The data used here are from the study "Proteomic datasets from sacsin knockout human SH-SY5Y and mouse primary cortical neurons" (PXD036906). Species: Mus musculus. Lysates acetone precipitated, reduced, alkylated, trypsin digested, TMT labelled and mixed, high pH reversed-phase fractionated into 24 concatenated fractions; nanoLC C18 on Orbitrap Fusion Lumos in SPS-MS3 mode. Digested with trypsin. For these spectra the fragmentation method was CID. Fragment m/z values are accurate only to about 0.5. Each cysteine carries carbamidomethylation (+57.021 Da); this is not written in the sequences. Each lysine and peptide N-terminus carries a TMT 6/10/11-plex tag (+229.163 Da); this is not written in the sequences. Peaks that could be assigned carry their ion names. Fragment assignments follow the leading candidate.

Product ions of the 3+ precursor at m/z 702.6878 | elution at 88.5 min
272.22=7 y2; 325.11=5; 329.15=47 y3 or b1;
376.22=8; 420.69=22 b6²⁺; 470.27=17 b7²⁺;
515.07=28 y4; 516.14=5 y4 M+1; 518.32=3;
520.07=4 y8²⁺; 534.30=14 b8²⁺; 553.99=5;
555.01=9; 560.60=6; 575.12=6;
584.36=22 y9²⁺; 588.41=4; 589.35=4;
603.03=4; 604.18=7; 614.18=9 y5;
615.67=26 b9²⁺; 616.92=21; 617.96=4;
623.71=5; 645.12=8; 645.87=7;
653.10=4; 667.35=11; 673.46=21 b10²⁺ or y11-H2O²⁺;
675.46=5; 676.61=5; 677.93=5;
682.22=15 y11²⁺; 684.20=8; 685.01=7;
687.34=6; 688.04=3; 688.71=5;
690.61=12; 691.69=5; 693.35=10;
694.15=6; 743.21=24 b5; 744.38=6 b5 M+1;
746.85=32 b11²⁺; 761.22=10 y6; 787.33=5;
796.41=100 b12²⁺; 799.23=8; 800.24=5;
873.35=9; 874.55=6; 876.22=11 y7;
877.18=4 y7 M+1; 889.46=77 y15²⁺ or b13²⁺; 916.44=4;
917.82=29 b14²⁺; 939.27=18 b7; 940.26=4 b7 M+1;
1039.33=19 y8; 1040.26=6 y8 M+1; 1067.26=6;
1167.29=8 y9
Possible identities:
#1 VPDSDPVQYDFVWGPR (confidence 0.99)
Chemical formula: C95[13C]4H141N22[15N]O28 | Calculated mass: 2105.0421 Da | Precursor mass error: -0.2 ppm | Explained intensity: 71% | Bond coverage: 9 of 15 | Protein: Melanoma-associated antigen E1 (Magee1, Q6PCZ4) | Protein positions: 850-865 | Protein's organism: Mus musculus | Neutral mass: 2105.042 Da | Stretches of unproven order: V1-D5, W13-G14, P15-R16